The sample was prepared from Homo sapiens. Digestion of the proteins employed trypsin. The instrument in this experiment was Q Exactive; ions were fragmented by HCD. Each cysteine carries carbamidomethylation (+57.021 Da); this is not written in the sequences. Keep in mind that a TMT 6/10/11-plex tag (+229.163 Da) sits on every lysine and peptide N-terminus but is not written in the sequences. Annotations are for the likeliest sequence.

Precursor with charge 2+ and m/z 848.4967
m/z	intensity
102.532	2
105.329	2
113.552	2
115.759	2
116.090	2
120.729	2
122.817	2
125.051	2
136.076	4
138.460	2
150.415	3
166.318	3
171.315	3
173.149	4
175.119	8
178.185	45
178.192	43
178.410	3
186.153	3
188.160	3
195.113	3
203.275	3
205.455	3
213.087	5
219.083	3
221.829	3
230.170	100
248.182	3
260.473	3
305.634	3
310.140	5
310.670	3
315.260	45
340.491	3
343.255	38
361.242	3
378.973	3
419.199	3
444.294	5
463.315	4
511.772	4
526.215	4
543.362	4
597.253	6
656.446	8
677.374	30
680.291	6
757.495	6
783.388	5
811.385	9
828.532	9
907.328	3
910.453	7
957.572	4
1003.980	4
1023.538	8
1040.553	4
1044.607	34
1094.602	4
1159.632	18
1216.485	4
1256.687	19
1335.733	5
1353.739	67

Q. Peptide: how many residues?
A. Residue count: 14.

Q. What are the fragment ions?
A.
175.119 y1 +R
444.294 y4 +LVG
543.362 y5 +V
656.446 y6 +L
757.495 y7 +T
828.532 y8 +A
957.572 y9 +E
1044.607 y10 +S
1159.632 y11 +D
1256.687 y12 +P
1353.739 y13 +P
677.374 y13²⁺
343.255 b1 +I
1040.553 b8
1335.733 y13-H2O
315.260 a1
195.113 int. PP
213.087 int. PD
310.140 int. PPD
526.215 int. PPDSE
597.253 int. PPDSEA
230.170 intact tag

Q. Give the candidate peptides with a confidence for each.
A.
1. IPPDSEATLVLVGR	99%

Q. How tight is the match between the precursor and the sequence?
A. Calculated m/z: 848.4958; error: +1.1 ppm.

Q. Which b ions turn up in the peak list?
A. b1 and b8.